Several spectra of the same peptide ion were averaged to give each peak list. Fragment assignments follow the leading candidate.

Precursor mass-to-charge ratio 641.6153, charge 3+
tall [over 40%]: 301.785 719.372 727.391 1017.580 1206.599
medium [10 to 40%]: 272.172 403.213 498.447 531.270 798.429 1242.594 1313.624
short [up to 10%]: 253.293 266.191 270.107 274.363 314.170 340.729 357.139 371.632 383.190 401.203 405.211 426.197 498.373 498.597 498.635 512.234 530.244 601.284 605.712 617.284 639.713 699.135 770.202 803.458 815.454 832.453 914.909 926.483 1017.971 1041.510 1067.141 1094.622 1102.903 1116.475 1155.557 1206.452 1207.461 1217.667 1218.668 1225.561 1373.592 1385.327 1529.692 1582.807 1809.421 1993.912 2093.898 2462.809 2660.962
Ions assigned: y(2) (272.172), b(3) (314.170), b(4)-H2O (383.190), b(4) (401.203), y(3) (403.213), b(5)-H2O (512.234), b(5) (530.244), y(4) (531.270), b(6) (601.284), y(6) (727.391), y(7) (798.429), y(8) (926.483), y(9) (1041.510), y(10) (1155.557)
Possible sequences:
#1 LAESEAS(ph)NDQAPVQMPR - 65%
#2 LAES(ph)EASNDQAPVQMPR - 35%
Positional isomers that this scan does not fully resolve.

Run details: Source species: Escherichia coli. Fragmentation was carried out by HCD.